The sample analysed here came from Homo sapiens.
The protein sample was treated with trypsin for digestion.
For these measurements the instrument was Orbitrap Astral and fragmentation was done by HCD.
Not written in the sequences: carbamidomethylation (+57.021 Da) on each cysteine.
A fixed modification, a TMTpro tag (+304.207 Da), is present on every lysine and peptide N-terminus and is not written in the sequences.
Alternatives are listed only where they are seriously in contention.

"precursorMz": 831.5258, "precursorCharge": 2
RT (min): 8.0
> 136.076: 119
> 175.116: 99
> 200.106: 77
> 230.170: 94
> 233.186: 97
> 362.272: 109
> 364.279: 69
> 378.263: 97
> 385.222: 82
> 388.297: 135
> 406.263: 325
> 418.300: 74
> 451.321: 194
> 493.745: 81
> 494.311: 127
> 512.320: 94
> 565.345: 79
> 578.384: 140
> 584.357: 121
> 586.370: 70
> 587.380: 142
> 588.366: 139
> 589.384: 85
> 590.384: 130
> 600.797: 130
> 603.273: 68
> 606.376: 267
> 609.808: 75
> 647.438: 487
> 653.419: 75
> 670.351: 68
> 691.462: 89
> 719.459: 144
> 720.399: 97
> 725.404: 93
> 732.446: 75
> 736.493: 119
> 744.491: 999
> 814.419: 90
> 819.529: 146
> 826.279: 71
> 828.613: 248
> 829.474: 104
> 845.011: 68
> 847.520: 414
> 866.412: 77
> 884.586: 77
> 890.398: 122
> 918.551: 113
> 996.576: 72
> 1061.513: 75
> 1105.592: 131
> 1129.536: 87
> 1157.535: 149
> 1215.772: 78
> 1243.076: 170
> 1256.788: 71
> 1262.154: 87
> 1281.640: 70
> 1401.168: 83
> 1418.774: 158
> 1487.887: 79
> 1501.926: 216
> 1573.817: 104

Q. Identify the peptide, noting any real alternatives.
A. {"TLSLQAPPVK": "very high"}

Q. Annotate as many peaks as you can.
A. {"378.26": "a1", "406.26": "b1", "451.32": "y1", "578.38": "a3", "588.37": "b3-H2O", "606.38": "b3", "647.44": "y3", "691.46": "a4", "719.46": "b4", "744.49": "y4", "819.53": "a5", "847.52": "b5", "918.55": "b6", "1256.79": "y9"}

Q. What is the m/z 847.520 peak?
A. The peak at m/z 847.520 comes from b5, that is, the first 5 residues (TLSLQ), charge 1+.

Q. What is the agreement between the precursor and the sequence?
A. The error is -0.1 ppm relative to the theoretical m/z of 831.5259.